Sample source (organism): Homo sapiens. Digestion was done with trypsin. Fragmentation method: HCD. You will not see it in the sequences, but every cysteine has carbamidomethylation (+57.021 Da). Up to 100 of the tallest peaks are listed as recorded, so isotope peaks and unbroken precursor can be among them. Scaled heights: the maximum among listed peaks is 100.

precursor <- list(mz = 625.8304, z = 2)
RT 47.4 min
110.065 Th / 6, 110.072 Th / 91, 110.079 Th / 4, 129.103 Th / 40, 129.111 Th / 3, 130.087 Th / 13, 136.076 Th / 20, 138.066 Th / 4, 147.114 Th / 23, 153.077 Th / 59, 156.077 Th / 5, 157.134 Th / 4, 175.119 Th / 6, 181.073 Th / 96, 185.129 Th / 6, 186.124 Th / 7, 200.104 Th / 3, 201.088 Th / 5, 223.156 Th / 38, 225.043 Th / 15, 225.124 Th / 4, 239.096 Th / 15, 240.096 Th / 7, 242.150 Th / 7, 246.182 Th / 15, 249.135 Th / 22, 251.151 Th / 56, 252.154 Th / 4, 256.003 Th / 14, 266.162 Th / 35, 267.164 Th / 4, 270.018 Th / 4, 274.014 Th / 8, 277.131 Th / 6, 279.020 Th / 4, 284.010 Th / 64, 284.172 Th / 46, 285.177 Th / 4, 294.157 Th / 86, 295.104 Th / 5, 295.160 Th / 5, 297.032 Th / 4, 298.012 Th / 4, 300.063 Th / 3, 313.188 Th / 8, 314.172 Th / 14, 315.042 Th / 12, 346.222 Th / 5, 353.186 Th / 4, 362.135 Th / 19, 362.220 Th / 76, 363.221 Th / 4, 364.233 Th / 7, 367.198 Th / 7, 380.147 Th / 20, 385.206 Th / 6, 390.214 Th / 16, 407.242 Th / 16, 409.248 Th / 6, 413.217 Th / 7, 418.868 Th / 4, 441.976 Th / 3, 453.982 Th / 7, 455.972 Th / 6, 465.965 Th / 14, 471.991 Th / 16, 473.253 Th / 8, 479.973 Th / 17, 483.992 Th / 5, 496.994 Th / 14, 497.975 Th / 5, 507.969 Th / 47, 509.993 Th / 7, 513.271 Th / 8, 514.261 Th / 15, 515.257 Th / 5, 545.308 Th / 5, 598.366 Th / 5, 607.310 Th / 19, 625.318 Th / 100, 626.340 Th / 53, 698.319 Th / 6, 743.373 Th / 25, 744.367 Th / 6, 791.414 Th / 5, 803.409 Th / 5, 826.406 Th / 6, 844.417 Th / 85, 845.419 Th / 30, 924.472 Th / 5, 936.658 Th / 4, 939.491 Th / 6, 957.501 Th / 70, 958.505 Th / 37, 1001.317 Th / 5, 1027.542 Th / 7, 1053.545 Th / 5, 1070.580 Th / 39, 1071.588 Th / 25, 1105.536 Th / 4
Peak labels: y1 +K at 147.114, y2 +H at 284.172, y3 +E at 413.217, y4 +T at 514.261, y6 +TQ at 743.373, y7 +T at 844.417, y8 +I at 957.501, y9 +L at 1070.580, b1 +[+43.0058]-H at 181.073, b2 +L at 294.157, b3 +I at 407.242, y1-H2O at 129.103, y1-NH3 at 130.087, y7-H2O at 826.406, y8-H2O at 939.491, y9-NH3 at 1053.545, a1 at 153.077, a2 at 266.162, imm(H) at 110.072, a2 isotope at 267.164, y2 isotope at 285.177, b2 isotope at 295.160, y7 isotope at 845.419, y8 isotope at 958.505, y9 isotope at 1071.588
Top hit: [+43.0058]-HLITTQTEHK - secure, 99%
PTMs: carbamylation on the N-terminus
Formula: C53H87N17O18
Monoisotopic mass: 1249.6415 Da
Mass error: +3.8 ppm
Bond coverage: 8 of 9
Protein: Cysteine desulfurase (NFS1, Q9Y697)
Location: 148-157
Organism: Homo sapiens
Measured neutral mass: 1249.646 Da
Stretches of unproven order: T5-Q6